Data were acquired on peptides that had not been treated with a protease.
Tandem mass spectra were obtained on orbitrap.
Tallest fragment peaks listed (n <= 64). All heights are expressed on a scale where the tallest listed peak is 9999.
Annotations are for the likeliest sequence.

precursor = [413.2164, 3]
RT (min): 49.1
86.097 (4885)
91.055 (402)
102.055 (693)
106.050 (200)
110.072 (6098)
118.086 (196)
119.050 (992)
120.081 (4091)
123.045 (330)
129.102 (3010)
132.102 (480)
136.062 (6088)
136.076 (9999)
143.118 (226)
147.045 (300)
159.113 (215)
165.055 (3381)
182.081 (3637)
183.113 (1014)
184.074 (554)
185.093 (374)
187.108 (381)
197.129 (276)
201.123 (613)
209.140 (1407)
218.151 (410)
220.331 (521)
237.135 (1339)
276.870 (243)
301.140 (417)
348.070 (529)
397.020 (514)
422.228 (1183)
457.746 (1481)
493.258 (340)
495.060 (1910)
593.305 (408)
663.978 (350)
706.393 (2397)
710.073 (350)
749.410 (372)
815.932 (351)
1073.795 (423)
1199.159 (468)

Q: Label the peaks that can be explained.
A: y1 182.081, b2 237.135, b5 593.305, b6 706.393, b7^2 422.228, b8^2 457.746, a2 209.140, L/I immonium 86.097, E immonium 102.055, H immonium 110.072, Y immonium 136.076

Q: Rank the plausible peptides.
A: HVIENLHAAAY
Match confidence: 0.99

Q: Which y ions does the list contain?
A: y1.

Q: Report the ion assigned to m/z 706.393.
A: The identity of the m/z 706.393 peak is b6: the first 6 residues (HVIENL), charge 1+.

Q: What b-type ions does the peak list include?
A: b2, b5, b6, b7 and b8.